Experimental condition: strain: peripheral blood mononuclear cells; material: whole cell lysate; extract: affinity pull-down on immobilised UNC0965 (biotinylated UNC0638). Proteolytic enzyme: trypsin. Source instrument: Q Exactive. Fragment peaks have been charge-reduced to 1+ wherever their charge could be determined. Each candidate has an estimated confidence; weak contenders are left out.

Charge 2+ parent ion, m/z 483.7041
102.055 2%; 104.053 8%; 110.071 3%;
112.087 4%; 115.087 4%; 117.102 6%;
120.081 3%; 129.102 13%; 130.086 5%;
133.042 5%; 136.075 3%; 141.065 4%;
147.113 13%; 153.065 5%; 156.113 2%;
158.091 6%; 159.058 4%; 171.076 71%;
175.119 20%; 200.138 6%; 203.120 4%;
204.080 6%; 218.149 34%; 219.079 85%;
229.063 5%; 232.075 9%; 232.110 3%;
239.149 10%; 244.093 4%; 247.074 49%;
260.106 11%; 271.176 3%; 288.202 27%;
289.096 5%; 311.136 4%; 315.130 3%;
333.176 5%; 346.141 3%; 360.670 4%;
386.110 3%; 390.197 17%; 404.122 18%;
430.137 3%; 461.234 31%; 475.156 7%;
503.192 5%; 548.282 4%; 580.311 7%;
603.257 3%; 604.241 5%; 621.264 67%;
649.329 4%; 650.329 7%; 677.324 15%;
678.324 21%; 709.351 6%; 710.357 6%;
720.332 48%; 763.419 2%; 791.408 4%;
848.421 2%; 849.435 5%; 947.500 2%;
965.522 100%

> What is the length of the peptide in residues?
The peptide is 9 residues long.

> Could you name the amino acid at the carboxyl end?
Lysine, symbol K.

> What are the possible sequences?
  DMVC[+57.0215]AGDAK	99%

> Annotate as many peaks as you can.
immonium M 104.053; y1-H2O 129.102; y1-NH3 130.086; immonium C(cam) 133.042; y1 147.113; y2-H2O 200.138; int(C[+57.0215]A-CO) 204.080; y2 218.149; a2 219.079; b2-H2O 229.063; int(C[+57.0215]A) 232.075; int(VC[+57.0215]-CO) 232.110; int(AGD) 244.093; b2 247.074; int(VC[+57.0215]) 260.106; int(C[+57.0215]AG) 289.096; y6^2+ 311.136; int(AGDA) 315.130; y3 333.176; b3 346.141; y7^2+ 360.670; y4 390.197; int(C[+57.0215]AGD) 404.122; y5 461.234; y6-H2O 603.257; y6-NH3 604.241; y6 621.264; y7 720.332

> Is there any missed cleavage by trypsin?
None were missed.

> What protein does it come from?
Granzyme K (GZMK, P49863), residues 196 to 204.

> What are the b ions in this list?
b2 and b3.

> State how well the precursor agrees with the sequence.
By calculation the m/z is 483.7046, which means an error of -1.0 ppm.